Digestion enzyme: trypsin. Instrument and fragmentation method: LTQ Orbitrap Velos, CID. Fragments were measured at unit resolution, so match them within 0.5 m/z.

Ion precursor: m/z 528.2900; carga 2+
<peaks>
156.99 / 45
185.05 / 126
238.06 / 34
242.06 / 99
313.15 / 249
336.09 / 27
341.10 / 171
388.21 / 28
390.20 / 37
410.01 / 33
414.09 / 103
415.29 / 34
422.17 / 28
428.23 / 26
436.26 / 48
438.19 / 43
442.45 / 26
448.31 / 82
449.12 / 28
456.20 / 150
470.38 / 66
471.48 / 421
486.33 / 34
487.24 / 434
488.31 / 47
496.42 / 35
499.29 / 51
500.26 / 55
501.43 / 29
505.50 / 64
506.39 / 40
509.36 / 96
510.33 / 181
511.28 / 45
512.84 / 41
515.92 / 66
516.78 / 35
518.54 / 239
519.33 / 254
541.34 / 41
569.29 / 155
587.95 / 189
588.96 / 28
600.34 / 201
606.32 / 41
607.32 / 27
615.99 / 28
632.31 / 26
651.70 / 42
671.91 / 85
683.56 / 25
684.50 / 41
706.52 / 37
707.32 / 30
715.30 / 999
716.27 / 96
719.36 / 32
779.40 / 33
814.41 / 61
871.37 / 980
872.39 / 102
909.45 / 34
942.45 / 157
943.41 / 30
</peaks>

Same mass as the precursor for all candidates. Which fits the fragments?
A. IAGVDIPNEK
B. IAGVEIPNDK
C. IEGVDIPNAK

Answer: A, IAGVDIPNEK. Per candidate, the matched b and y ions number 15 for A, 11 for B and 3 for C.

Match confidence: 99%
What each peak is: 390.20 y3+, 487.24 y4+, 600.34 y5+, 715.30 y6+, 814.41 y7+, 871.37 y8+, 436.26 y8++, 942.45 y9+, 471.48 y9++, 185.05 b2+, 242.06 b3+, 341.10 b4+, 456.20 b5+, 569.29 b6+, 909.45 b9+, 438.19 b5-H2O+, 156.99 a2+, 313.15 a4+, 428.23 a5+, 519.33 precursor-H2O++, 488.31 y4+ iso1, 716.27 y6+ iso1, 872.39 y8+ iso1, 943.41 y9+ iso1